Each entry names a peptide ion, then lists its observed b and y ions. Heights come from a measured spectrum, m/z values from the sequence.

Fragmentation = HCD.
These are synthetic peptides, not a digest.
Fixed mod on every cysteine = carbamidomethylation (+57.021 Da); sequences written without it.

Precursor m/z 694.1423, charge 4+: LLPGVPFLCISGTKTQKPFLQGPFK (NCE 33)
ion 147.1128: 10.6 y(1)
ion 227.1754: 37.7 b(2)
ion 294.1812: 2.7 y(2)
ion 381.2496: 1.7 b(4)
ion 391.2340: 6.7 y(3)
ion 448.2554: 19.4 y(4)
ion 467.2633: 18.9 y(8)++
ion 480.3181: 2.9 b(5)
ion 526.2997: 2.1 y(14)+++
ion 531.3107: 3.2 y(9)++
ion 555.3104: 6.7 y(15)+++
ion 576.3140: 6.4 y(5)
ion 593.0051: 2.7 y(16)+++
ion 645.8639: 5.1 y(11)++
ion 646.3486: 8.6 y(17)+++
ion 684.0433: 7.1 y(18)+++
ion 689.3981: 8.5 y(6)
ion 709.9114: 3.9 y(12)++
ion 733.0661: 5.0 y(19)+++
ion 760.4352: 9.4 y(13)++
ion 765.4171: 100.0 y(20)+++
ion 788.9459: 15.0 y(14)++
ion 798.4398: 5.5 y(21)+++
ion 832.4620: 44.8 y(15)++
ion 836.4665: 5.4 y(7)
ion 849.7979: 11.2 y(23)+++
ion 889.0040: 21.0 y(16)++
ion 933.5193: 47.0 y(8)
ion 969.0193: 31.6 y(17)++
ion 1025.5613: 20.1 y(18)++
ion 1061.6143: 7.0 y(9)
ion 1099.0956: 8.4 y(19)++
ion 1099.6239: 11.1 b(20)++
ion 1147.6219: 38.2 y(20)++
ion 1189.6729: 2.1 y(10)
ion 1225.6669: 2.4 y(22)++
ion 1290.7205: 6.0 y(11)
ion 1418.8154: 2.1 y(12)
ion 1663.9166: 1.8 y(15)

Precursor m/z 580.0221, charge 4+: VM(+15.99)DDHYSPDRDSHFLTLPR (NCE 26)
ion 247.1111: 8.8 b(2)
ion 272.1717: 21.9 y(2)
ion 373.7316: 8.1 y(6)++
ion 385.2558: 17.6 y(3)
ion 389.1472: 3.8 b(6)++
ion 414.5632: 11.4 y(10)+++
ion 485.7771: 28.4 y(8)++
ion 486.3035: 87.1 y(4)
ion 514.2671: 3.5 y(13)+++
ion 524.5442: 27.5 b(13)+++
ion 568.6215: 17.5 y(14)+++
ion 573.5670: 19.8 b(14)+++
ion 599.3875: 60.6 y(5)
ion 611.2617: 21.2 b(15)+++
ion 614.3078: 19.7 y(15)+++
ion 644.9442: 2.9 b(16)+++
ion 652.6501: 10.1 y(16)+++
ion 674.2672: 27.2 b(11)++
ion 690.9924: 100.0 y(17)+++
ion 717.7831: 2.9 b(12)++
ion 727.3810: 12.4 y(12)++
ion 740.0043: 65.3 y(18)+++
ion 746.4559: 20.7 y(6)
ion 770.8970: 15.1 y(13)++
ion 786.3126: 74.9 b(13)++
ion 852.4286: 10.6 y(14)++
ion 859.8468: 4.1 b(14)++

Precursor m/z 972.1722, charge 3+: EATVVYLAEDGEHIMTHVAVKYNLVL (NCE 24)
ion 201.0870: 59.7 b(2)
ion 231.1703: 55.3 y(2)
ion 302.1347: 80.0 b(3)
ion 401.2031: 97.3 b(4)
ion 500.2715: 100.0 b(5)
ion 663.3348: 51.7 b(6)
ion 919.5612: 36.5 y(8)
ion 1034.5303: 33.0 y(18)++
ion 1126.5908: 46.7 y(20)++
ion 1208.1224: 82.0 y(21)++
ion 1257.6567: 44.3 y(22)++

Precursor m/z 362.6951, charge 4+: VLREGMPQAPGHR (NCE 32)
ion 156.5926: 2.7 y(2)++
ion 175.1190: 26.7 y(1)
ion 213.1598: 0.9 b(2)
ion 233.6297: 27.1 y(4)++
ion 254.8050: 9.5 y(7)+++
ion 269.1483: 2.1 y(5)++
ion 312.1779: 9.0 y(2)
ion 333.1775: 1.5 y(6)++
ion 343.6863: 0.8 b(6)++
ion 369.1993: 24.0 y(3)
ion 369.2609: 3.5 b(3)
ion 381.7039: 9.8 y(7)++
ion 392.2127: 0.7 b(7)++
ion 447.2242: 0.9 y(8)++
ion 450.2349: 1.9 y(12)+++
ion 466.2521: 100.0 y(4)
ion 498.3035: 2.9 b(4)
ion 537.2892: 44.2 y(5)
ion 555.3250: 33.9 b(5)
ion 665.3478: 19.4 y(6)
ion 686.3654: 34.6 b(6)
ion 762.4006: 3.6 y(7)
ion 911.4767: 0.6 b(8)

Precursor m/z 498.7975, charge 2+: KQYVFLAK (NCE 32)
ion 147.1128: 64.4 y(1)
ion 218.1499: 67.2 y(2)
ion 257.1608: 13.6 b(2)
ion 289.1891: 0.6 y(5)++
ion 331.2340: 31.3 y(3)
ion 333.6841: 0.9 b(5)++
ion 390.2262: 0.8 b(6)++
ion 420.2242: 7.4 b(3)
ion 425.7447: 12.1 b(7)++
ion 434.7500: 0.9 y(7)++
ion 478.3024: 48.3 y(4)
ion 519.2925: 15.0 b(4)
ion 577.3708: 26.1 y(5)
ion 666.3610: 32.1 b(5)
ion 740.4341: 100.0 y(6)
ion 779.4450: 21.2 b(6)
ion 850.4822: 20.8 b(7)
ion 868.4927: 66.6 y(7)

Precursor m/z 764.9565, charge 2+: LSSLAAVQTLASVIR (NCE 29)
ion 175.1190: 30.2 y(1)
ion 201.1234: 41.5 b(2)
ion 288.1554: 24.4 b(3)
ion 288.2030: 11.2 y(2)
ion 387.2714: 9.9 y(3)
ion 401.2395: 8.2 b(4)
ion 472.2766: 22.1 b(5)
ion 474.3035: 27.2 y(4)
ion 543.3137: 23.2 b(6)
ion 545.3406: 41.1 y(5)
ion 642.3821: 13.0 b(7)
ion 658.4246: 26.7 y(6)
ion 759.4723: 41.3 y(7)
ion 871.4883: 7.5 b(9)
ion 887.5309: 100.0 y(8)
ion 986.5993: 73.9 y(9)
ion 1057.6365: 72.2 y(10)
ion 1128.6736: 44.5 y(11)

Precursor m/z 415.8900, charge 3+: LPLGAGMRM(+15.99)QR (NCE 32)
ion 175.1190: 16.4 y(1)
ion 211.1441: 21.3 b(2)
ion 303.1775: 3.6 y(2)
ion 324.2282: 0.4 b(3)
ion 369.1809: 0.6 y(5)++
ion 397.6916: 2.2 y(6)++
ion 433.2102: 3.2 y(7)++
ion 450.2129: 1.8 y(3)
ion 461.7209: 94.5 y(8)++
ion 472.2462: 0.9 b(9)++
ion 518.2629: 100.0 y(9)++
ion 566.7893: 40.5 y(10)++

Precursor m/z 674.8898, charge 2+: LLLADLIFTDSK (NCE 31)
ion 147.1128: 12.4 y(1)
ion 227.1754: 100.0 b(2)
ion 234.1448: 8.0 y(2)
ion 340.2595: 25.3 b(3)
ion 450.2195: 17.4 y(4)
ion 526.3235: 11.0 b(5)
ion 597.2878: 36.8 y(5)
ion 710.3719: 30.8 y(6)
ion 823.4560: 30.2 y(7)
ion 938.4829: 50.8 y(8)
ion 1009.5201: 60.6 y(9)
ion 1122.6041: 94.7 y(10)
ion 1235.6882: 11.6 y(11)

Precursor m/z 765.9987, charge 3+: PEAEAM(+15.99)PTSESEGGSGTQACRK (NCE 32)
ion 227.1026: 42.2 b(2)
ion 298.1397: 24.2 b(3)
ion 303.2139: 2.7 y(2)
ion 331.6738: 1.3 y(5)++
ion 382.1976: 1.9 y(6)++
ion 410.7083: 5.4 y(7)++
ion 427.1823: 19.2 b(4)
ion 454.2244: 2.9 y(8)++
ion 463.2446: 5.4 y(3)
ion 482.7351: 4.1 y(9)++
ion 498.2195: 13.0 b(5)
ion 511.2458: 12.1 y(10)++
ion 534.2817: 7.0 y(4)
ion 575.7671: 3.2 y(11)++
ion 619.2831: 8.8 y(12)++
ion 645.2549: 25.0 b(6)
ion 662.3403: 6.1 y(5)
ion 683.8044: 3.6 y(13)++
ion 727.3204: 10.4 y(14)++
ion 763.3879: 3.8 y(6)
ion 777.8443: 5.0 y(15)++
ion 820.4094: 9.8 y(7)
ion 826.3707: 100.0 y(16)++
ion 843.3553: 4.0 b(8)
ion 899.8884: 15.1 y(17)++
ion 907.4414: 6.1 y(8)
ion 930.3873: 2.2 b(9)
ion 935.4069: 14.9 y(18)++
ion 964.4629: 7.8 y(9)
ion 999.9282: 10.7 y(19)++
ion 1021.4844: 23.6 y(10)
ion 1035.4468: 23.7 y(20)++
ion 1099.9680: 9.6 y(21)++
ion 1150.5270: 7.3 y(11)
ion 1237.5590: 13.3 y(12)
ion 1366.6016: 3.5 y(13)
ion 1453.6335: 4.6 y(14)
ion 1554.6813: 1.4 y(15)
ion 1651.7340: 6.0 y(16)

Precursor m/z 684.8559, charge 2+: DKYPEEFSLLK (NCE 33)
ion 147.1128: 7.5 y(1)
ion 244.1292: 46.1 b(2)
ion 260.1969: 5.1 y(2)
ion 373.2809: 3.0 y(3)
ion 407.1925: 54.5 b(3)
ion 460.3130: 7.4 y(4)
ion 481.7633: 13.8 y(8)++
ion 498.7191: 0.2 b(8)++
ion 563.2950: 7.4 y(9)++
ion 607.3813: 7.3 y(5)
ion 627.3425: 2.4 y(10)++
ion 633.2878: 0.7 b(5)
ion 736.4240: 6.6 y(6)
ion 762.3304: 0.6 b(6)
ion 865.4666: 6.0 y(7)
ion 909.3989: 0.7 b(7)
ion 962.5193: 100.0 y(8)
ion 996.4309: 1.4 b(8)
ion 1109.5150: 1.7 b(9)
ion 1125.5826: 25.6 y(9)
ion 1222.5990: 0.9 b(10)